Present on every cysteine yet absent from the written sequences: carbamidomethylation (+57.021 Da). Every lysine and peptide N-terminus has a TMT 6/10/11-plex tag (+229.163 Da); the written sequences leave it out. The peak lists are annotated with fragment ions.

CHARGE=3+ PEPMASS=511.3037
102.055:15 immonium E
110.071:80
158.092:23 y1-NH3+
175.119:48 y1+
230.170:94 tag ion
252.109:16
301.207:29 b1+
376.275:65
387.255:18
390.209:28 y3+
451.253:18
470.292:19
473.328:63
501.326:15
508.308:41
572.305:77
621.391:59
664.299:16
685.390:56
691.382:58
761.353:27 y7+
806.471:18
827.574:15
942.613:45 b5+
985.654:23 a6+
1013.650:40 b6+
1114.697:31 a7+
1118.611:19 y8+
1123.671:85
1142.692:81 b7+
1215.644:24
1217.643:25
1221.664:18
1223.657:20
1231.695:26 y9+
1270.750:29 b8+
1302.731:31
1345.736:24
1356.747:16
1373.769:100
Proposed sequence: AIKGNAEQSR
Probability correct: 99%
Also possible: nothing close
Modified residues: only the fixed ones; Elemental formula: C59[13C]8H116N18[15N]2O20; Theoretical neutral mass: 1530.8884 Da; Intensity explained: 36%; Backbone bonds with an ion: 8 of 9; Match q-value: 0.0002; Precursor neutral mass: 1530.889 Da; Order taken from the database: G4-N5

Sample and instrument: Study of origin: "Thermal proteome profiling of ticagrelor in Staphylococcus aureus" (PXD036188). Organism(s): Staphylococcus aureus. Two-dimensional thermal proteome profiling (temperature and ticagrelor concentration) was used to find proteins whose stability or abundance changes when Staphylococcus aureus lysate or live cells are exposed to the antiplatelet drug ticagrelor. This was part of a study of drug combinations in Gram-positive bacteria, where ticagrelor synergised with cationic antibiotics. Sample conditions: tmt mix: ticagrelor doses and temperatures (2D thermal proteome profiling). enzyme=trypsin. For these measurements the instrument was Q Exactive.